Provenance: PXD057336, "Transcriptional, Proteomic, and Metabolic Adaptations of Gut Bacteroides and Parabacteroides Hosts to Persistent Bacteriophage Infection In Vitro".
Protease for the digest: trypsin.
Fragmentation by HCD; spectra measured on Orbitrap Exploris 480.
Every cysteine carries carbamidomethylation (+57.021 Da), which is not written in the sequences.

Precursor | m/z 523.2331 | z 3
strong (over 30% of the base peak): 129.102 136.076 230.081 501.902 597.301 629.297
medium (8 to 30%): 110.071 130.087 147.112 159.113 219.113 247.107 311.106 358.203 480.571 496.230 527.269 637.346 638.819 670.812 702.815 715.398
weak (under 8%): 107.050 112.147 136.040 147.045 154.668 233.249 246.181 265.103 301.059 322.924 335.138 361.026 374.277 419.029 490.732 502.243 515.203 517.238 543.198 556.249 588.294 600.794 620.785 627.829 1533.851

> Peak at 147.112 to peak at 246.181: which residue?
Subtraction gives 99.069, which matches the residue mass of valine (V) (99.068).

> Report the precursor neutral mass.
A neutral mass of 1566.677 Da follows from (m/z − 1.00728) × 3.

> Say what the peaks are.
- 136.076: imm Y
- 629.297: y11^2+
- 597.301: y11-CH4SO^2+
- 129.102: y1-H2O
- 501.902: prec-CH4SO^3+
- 702.815: y12^2+
- 147.112: y1
- 715.398: y6
- 670.812: y12-CH4SO^2+
- 247.107: b2-CH4SO
- 110.071: imm H
- 358.203: y6^2+
- 311.106: b2
- 527.269: y9^2+
- 130.087: y1-NH3
- 620.785: y11-NH3^2+
- 374.277: y3
- 246.181: y2

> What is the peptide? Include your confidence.
YM(ox)GM(ox)SNHPEDKVK
Posterior probability: 0.99
Close rivals: none close

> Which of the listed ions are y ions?
y1, y2, y3, y6, y9, y11 and y12.

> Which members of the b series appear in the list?
b2.